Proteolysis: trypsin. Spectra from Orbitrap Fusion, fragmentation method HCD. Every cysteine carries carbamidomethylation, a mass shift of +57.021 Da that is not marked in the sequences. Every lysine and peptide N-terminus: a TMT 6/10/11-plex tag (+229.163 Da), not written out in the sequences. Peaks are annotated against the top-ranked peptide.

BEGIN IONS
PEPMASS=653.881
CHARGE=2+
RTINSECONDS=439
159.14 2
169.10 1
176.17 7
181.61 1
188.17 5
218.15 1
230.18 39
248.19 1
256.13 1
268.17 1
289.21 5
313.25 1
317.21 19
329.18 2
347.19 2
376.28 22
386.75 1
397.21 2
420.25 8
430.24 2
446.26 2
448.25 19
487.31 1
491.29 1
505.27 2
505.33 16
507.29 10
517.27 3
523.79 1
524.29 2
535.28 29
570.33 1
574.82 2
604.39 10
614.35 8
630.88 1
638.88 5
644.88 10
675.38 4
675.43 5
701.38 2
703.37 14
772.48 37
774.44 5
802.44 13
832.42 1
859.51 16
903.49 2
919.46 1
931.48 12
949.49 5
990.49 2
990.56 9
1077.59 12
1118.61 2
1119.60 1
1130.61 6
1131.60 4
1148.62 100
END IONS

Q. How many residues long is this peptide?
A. 8 residues long.

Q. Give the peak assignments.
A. 169.10: internal PA, 256.13: internal SPA, 268.17: internal PAV, 289.21: a1, 317.21: b1, 376.28: y1, 386.75: y5++, 420.25: a2, 430.24: b2-H2O, 448.25: b2, 487.31: y2-H2O, 505.33: y2, 507.29: a3, 517.27: b3-H2O, 535.28: b3, 604.39: y3, 644.88: prec-H2O++, 675.38: a5, 675.43: y4, 703.37: b5, 772.48: y5, 774.44: a6, 802.44: b6, 859.51: y6, 903.49: a7, 931.48: b7, 990.56: y7

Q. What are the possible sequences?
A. SMSPAVEK 0.99

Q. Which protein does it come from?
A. Ribosome-recycling factor (frr, P0A807), residues 73 to 80.

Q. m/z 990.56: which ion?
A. That peak, m/z 990.56, is y7: the last 7 residues (MSPAVEK), charge 1+.

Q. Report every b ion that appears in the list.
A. b1, b2, b3, b5, b6 and b7.

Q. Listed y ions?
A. y1, y2, y3, y4, y5, y6 and y7.